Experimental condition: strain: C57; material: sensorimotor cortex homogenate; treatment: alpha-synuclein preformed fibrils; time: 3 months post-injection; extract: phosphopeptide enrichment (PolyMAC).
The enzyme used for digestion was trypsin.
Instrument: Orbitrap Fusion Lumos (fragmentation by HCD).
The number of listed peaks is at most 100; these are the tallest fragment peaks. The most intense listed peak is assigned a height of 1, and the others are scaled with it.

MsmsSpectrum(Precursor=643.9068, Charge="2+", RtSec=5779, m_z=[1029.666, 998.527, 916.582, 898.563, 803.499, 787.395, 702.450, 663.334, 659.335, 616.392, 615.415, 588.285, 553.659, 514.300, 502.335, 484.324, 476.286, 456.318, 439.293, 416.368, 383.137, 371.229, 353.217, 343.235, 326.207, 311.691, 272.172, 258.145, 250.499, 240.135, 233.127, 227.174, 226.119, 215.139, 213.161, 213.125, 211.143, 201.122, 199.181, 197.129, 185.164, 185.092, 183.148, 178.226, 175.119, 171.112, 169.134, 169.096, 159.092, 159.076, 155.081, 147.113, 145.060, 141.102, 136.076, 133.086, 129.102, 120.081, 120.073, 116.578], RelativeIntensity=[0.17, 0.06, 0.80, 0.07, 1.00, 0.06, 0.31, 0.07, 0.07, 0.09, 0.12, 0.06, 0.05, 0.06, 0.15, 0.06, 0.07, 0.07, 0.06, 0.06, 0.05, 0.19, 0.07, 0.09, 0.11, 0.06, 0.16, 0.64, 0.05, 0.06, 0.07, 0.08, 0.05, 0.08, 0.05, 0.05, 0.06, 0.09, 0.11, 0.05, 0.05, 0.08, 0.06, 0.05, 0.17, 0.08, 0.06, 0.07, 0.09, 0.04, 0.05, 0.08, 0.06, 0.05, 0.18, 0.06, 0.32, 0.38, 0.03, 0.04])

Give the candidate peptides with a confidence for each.
SGLLLTSILTIR 0.99

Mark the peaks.
803.499	y7+
916.582	y8+
258.145	b3+
702.450	y6+
371.229	b4+
175.119	y1+
1029.666	y9+
502.335	y4+
615.415	y5+
199.181	internal LL-CO
201.122	internal SI
343.235	a4+
215.139	internal LT
171.112	internal GL
227.174	internal LL
353.217	b4-H2O+
898.563	b9+
145.060	b2+
484.324	y4-H2O+
240.135	b3-H2O+
197.129	internal LT-H2O